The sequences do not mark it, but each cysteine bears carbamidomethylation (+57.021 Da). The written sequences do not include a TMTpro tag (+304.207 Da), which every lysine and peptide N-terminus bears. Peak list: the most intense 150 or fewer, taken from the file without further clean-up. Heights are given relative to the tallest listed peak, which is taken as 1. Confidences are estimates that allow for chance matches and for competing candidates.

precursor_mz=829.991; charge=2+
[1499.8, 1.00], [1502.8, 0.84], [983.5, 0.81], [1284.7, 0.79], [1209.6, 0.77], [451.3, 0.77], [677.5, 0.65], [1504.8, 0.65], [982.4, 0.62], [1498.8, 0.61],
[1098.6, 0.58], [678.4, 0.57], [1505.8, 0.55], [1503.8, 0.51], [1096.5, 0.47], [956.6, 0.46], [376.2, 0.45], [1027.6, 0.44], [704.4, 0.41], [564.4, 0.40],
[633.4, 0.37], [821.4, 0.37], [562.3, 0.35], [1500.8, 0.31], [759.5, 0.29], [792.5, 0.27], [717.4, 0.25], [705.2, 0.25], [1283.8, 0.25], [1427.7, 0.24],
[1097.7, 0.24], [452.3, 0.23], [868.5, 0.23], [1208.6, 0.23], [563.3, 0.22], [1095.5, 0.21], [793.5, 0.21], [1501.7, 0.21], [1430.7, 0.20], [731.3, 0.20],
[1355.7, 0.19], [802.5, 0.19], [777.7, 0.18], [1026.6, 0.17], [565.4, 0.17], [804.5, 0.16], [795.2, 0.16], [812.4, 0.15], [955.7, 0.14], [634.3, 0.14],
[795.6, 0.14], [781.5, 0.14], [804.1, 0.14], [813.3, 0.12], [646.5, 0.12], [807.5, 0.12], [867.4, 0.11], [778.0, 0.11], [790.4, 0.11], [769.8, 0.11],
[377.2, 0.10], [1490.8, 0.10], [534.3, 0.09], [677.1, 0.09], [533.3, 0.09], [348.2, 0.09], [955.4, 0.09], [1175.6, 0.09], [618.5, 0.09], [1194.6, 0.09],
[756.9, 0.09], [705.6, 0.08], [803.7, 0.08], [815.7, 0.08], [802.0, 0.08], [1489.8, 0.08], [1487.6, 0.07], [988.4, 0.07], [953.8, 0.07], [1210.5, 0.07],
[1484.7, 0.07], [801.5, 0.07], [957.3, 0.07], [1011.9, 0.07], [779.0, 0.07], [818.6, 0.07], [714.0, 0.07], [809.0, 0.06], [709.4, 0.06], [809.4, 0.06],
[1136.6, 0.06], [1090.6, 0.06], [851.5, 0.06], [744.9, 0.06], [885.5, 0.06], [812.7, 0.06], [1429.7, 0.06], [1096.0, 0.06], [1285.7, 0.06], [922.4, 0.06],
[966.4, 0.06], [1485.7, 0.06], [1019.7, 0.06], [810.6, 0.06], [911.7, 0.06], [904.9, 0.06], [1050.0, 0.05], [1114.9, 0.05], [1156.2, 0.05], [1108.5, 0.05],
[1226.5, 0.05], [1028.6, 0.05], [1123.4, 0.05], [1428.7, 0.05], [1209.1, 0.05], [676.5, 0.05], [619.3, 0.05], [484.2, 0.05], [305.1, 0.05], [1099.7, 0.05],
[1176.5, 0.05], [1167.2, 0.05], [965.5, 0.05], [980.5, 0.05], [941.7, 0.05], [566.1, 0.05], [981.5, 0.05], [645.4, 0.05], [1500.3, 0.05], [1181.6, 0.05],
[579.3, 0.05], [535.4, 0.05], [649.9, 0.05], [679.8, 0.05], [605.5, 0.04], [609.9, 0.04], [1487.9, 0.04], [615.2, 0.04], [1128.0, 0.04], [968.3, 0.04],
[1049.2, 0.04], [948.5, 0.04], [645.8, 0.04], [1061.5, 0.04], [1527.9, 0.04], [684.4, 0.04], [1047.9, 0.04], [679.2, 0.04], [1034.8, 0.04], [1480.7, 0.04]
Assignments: y1 (451.3); y2 (564.4); y3 (677.5); y4 (792.5); y5 (955.4); y6 (1026.6); y8 (1283.8); b1 (376.2); b2 (562.3); b3 (633.4); b4 (704.4); b5 (867.4); b6 (982.4); b7 (1095.5); b8 (1208.6); a1 (348.2); a2 (534.3); b1 13C (377.2); y1 13C (452.3); y2 13C (565.4); b3 13C (634.3); b4 13C (705.2)
Match: AWAAYDLLK (0.99)
PTMs: only the fixed ones
Elemental formula: C67[13C]14H125N13[15N]4O19
Calculated monoisotopic mass: 1657.9689 Da
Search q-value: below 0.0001
Protein's organism: Streptomyces formicae

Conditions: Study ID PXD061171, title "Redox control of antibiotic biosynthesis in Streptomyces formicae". Organism(s): Streptomyces formicae. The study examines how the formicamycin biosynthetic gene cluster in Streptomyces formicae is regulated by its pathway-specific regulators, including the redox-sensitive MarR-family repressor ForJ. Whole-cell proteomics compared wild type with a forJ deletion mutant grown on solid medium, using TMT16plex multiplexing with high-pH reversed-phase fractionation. Conditions of this sample: material: whole-cell biomass; medium: SFM agar; time: 5 days growth. The enzyme used for digestion was trypsin. These are CID spectra acquired on Orbitrap Eclipse. Expect fragment mass errors of up to 0.5 m/z.